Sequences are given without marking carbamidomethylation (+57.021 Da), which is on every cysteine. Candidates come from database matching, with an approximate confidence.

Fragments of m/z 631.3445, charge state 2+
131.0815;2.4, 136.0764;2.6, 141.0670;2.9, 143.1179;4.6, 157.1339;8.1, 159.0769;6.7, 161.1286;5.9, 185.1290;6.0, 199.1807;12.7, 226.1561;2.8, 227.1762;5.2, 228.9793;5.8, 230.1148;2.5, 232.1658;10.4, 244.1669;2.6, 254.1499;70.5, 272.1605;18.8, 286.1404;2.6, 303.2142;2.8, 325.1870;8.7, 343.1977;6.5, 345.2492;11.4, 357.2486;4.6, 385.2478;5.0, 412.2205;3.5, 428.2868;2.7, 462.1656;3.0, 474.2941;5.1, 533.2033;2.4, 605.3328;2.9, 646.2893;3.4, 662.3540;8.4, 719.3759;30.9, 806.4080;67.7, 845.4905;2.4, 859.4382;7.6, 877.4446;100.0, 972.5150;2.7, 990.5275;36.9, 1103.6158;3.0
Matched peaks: -
Rank 1: unassigned

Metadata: Sample details: organism: Metallosphaera javensis; material: whole cells; treatment: none (host monoculture). Peptides were generated by digestion with trypsin. Fragmentation: HCD; instrument: Orbitrap Exploris 480.